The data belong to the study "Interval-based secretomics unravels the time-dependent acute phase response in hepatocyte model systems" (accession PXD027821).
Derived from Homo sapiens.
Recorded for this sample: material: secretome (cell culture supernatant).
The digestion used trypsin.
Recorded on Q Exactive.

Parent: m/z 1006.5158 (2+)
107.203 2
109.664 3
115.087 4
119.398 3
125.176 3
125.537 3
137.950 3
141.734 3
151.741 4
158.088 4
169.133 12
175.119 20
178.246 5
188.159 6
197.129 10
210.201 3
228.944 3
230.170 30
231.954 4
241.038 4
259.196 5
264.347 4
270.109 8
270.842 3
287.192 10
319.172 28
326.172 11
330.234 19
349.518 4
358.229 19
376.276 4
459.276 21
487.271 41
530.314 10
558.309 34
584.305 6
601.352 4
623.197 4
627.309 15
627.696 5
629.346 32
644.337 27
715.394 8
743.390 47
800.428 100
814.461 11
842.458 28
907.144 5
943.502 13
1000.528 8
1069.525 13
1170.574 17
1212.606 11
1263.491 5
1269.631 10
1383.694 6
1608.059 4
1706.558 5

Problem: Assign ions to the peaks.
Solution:
175.119	y_1
319.172	y_3
644.337	y_6
800.428	y_8
1069.525	y_11
1170.574	y_12
1383.694	y_14
287.192	b_1
358.229	b_2
487.271	b_3
558.309	b_4
629.346	b_5
743.390	b_6
842.458	b_7
943.502	b_8
1000.528	b_9
1212.606	b_11
1269.631	b_12
627.309	y_6-NH3
259.196	a_1
330.234	a_2
459.276	a_3
530.314	a_4
601.352	a_5
715.394	a_6
814.461	a_7
169.133	int(VP-CO)
197.129	int(VP)
270.109	int(GPD)
326.172	int(PVE)
230.170	intact tag

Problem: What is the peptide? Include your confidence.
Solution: (+229.16)-GAEAANVTGPDGVPVEGSR (prob. 99%)

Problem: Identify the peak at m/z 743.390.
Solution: m/z: 743.390 | Ion: b_6 | Description: the first 6 residues (GAEAAN), charge 1+

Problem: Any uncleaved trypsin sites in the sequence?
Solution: No site was missed.

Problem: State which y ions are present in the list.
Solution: y1, y3, y6, y8, y11, y12 and y14.